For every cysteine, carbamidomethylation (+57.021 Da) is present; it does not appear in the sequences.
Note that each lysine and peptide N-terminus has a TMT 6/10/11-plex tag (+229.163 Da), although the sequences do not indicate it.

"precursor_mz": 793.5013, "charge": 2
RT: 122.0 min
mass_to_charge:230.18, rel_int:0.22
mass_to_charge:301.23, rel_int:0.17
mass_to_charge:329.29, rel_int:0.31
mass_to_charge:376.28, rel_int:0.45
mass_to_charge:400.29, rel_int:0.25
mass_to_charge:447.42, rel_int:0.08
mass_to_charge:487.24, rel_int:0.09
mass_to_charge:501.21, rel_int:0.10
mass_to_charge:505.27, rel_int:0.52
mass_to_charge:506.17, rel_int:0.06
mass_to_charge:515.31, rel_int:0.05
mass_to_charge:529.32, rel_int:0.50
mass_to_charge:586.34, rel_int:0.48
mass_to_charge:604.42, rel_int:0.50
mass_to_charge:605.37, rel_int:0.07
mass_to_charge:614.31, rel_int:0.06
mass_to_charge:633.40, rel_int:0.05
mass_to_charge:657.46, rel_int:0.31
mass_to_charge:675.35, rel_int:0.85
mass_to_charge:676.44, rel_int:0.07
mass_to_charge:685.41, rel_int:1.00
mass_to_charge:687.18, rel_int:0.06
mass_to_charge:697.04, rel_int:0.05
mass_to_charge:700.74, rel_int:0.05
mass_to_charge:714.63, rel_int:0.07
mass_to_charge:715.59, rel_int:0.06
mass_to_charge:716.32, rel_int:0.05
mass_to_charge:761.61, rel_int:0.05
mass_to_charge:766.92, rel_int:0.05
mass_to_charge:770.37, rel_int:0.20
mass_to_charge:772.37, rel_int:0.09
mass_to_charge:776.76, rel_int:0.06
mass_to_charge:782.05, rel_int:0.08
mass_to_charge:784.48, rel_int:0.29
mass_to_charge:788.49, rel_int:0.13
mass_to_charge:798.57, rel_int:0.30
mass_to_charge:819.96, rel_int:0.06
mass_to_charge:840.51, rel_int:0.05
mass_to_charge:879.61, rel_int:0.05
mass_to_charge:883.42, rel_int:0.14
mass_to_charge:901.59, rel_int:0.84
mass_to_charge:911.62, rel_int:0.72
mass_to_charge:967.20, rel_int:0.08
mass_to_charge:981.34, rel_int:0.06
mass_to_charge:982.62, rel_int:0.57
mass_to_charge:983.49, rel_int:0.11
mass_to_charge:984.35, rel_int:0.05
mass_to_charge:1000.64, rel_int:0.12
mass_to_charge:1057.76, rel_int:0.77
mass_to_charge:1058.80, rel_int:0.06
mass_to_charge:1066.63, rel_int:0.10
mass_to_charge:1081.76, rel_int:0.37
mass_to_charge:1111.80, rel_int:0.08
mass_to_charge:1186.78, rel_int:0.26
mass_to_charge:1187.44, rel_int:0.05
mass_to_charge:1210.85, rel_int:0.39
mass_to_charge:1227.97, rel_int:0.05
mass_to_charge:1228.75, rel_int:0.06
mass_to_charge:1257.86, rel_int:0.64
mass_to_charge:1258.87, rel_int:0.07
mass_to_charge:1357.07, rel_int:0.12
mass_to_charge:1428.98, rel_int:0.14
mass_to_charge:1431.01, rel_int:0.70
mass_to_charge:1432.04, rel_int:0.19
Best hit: VAEGVLLAVEK (confidence 0.99)
Elemental formula: C67[13C]8H130N14[15N]2O20 | Calculated monoisotopic mass: 1584.9856 Da | Share of listed intensity explained: 77% | Backbone bonds with an ion: 10 of 10 | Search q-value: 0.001 | Protein match: Proteasome subunit alpha type (PAPYR_3593, A0ABQ8US79) | Species: Paratrimastix pyriformis | Precursor neutral mass: 1584.988 Da | Cleavage: one end was not made by the enzyme
Fragment annotation: 301.23 a1; 329.29 b1; 376.28 y1; 400.29 b2; 487.24 y2-H2O; 501.21 a3 or y7^2; 505.27 y2; 506.17 y2+i; 529.32 b3; 586.34 b4; 604.42 y3; 605.37 y3+i; 657.46 y4-H2O or a5; 675.35 y4; 676.44 y4+i; 685.41 b5; 784.48 parent-H2O^2; 788.49 y5; 798.57 b6; 901.59 y6; 911.62 b7; 982.62 b8; 983.49 b8+i; 1000.64 y7; 1057.76 y8; 1058.80 y8+i; 1081.76 b9; 1186.78 y9; 1210.85 b10; 1257.86 y10; 1258.87 y10+i

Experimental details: Organism of origin: Paratrimastix pyriformis. Enzymatic digestion was performed using trypsin. Measured on Orbitrap Fusion (CID). Fragment masses are of low resolution, good to about 0.5 m/z.